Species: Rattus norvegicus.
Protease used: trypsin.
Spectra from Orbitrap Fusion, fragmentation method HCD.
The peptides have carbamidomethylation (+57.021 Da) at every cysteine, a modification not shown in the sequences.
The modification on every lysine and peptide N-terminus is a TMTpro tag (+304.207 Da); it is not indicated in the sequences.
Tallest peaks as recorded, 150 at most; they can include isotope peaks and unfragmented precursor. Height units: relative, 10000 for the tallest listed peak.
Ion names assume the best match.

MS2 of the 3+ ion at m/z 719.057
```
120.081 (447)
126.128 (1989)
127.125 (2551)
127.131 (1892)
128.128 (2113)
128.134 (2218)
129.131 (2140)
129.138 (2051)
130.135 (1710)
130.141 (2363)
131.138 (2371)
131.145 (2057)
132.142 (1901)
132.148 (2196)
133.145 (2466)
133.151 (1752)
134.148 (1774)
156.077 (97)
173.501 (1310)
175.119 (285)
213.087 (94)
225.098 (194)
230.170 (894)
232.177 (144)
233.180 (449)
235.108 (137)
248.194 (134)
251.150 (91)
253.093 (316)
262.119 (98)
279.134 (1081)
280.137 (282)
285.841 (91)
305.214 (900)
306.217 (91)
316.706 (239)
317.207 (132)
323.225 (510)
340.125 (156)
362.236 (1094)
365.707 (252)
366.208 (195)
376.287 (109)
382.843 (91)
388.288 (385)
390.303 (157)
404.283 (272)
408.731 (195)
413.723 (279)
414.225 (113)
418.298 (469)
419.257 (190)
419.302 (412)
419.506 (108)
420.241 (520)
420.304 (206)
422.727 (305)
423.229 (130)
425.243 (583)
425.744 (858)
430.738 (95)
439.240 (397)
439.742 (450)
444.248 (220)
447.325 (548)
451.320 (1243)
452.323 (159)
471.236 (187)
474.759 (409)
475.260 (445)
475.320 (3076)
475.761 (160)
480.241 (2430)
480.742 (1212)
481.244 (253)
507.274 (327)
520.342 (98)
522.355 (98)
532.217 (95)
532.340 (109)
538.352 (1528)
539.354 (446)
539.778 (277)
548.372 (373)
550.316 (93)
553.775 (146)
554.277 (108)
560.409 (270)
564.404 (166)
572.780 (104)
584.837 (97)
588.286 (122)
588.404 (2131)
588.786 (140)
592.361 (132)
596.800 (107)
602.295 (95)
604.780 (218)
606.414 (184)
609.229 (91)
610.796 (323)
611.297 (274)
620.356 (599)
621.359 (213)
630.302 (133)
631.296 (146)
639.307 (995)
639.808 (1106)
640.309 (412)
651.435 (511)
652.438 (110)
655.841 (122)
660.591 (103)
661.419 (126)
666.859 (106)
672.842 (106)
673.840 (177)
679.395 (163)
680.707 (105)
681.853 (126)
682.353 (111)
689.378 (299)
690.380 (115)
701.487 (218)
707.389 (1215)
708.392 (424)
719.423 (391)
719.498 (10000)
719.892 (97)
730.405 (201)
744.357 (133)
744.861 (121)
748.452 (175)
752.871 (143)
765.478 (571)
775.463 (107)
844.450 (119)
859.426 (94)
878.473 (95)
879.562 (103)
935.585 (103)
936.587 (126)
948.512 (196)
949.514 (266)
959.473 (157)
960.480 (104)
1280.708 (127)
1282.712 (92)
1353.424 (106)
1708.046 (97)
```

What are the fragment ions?
451.320 y1; 538.352 y2; 651.435 y3; 765.478 y4; 935.585 y6; 420.241 b1; 507.274 b2; 620.356 b3; 707.389 b4; 844.450 b5; 422.727 b5++; 959.473 b6; 480.241 b6++; 553.775 b7++; 610.796 b8++; 639.307 b9++; 752.871 b11++; 520.342 y2-H2O; 748.452 y4-NH3; 689.378 b4-H2O; 413.723 b5-H2O++; 471.236 b6-H2O++; 630.302 b9-H2O++; 744.357 b11-NH3++; 592.361 a3; 679.395 a4; 340.125 internal-SHD; 120.081 Imm-F; 305.214 cleaved tag; 126.128 reporter ion; 127.125 reporter ion; 127.131 reporter ion; 128.128 reporter ion; 128.134 reporter ion; 129.131 reporter ion; 129.138 reporter ion; 130.135 reporter ion; 130.141 reporter ion; 131.138 reporter ion; 131.145 reporter ion; 132.142 reporter ion; 132.148 reporter ion; 133.145 reporter ion; 133.151 reporter ion; 134.148 reporter ion; 306.217 cleaved tag isotope; 414.225 b5-H2O++ isotope; 423.229 b5++ isotope; 452.323 y1 isotope; 480.742 b6++ isotope; 481.244 b6++ 2nd isotope; 539.354 y2 isotope; 554.277 b7++ isotope; 611.297 b8++ isotope; 621.359 b3 isotope; 639.808 b9++ isotope; 640.309 b9++ 2nd isotope; 652.438 y3 isotope; 690.380 b4-H2O isotope; 708.392 b4 isotope; 744.861 b11-NH3++ isotope; 960.480 b6 isotope

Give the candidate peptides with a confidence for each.
1. DSLSHDFNGLNLSK, 0.99

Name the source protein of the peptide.
UPF2, regulator of nonsense mediated mRNA decay (Upf2, A0ABK0L3P4), residues 194 to 207.

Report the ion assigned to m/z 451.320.
m/z 451.320 = y1; the last residue (K), charge 1+.

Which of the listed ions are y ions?
y1, y2, y3, y4 and y6.